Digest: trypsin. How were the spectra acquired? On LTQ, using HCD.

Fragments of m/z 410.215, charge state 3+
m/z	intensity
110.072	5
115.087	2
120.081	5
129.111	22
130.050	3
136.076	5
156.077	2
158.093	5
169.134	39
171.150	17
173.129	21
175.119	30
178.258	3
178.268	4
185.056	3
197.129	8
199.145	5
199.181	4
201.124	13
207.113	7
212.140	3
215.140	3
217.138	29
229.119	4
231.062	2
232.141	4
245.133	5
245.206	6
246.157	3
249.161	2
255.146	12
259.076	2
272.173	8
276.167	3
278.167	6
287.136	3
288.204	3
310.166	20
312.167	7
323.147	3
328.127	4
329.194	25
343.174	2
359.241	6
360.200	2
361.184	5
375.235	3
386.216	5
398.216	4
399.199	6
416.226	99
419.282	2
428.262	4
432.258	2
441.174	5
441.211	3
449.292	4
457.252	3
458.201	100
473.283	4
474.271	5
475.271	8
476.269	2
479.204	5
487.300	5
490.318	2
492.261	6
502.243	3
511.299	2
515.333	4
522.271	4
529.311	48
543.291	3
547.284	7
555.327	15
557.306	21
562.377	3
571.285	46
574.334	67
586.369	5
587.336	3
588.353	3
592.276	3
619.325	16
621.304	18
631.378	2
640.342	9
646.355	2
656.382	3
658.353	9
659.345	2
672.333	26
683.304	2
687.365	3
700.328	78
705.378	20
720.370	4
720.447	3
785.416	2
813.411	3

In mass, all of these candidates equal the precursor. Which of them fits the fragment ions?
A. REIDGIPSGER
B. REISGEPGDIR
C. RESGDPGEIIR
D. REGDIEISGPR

It's D: REGDIEISGPR. For the b and y ions, the match counts are 4 for A, 5 for B, 2 for C and 11 for D.

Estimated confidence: high
Fragment assignments:
158.093 → y1-17
173.129 → IS-28 internal
175.119 → y1
201.124 → IS internal
229.119 → DI internal
255.146 → y2-17
272.173 → y2
312.167 → y3-17
329.194 → y3
343.174 → b3
398.216 → y4-18
399.199 → y4-17
416.226 → y4
441.174 → b4-17
458.201 → b4
511.299 → y5-18
529.311 → y5
543.291 → a5
571.285 → b5
640.342 → y6-18
658.353 → y6
672.333 → a6
683.304 → b6-17
700.328 → b6
785.416 → a7
813.411 → b7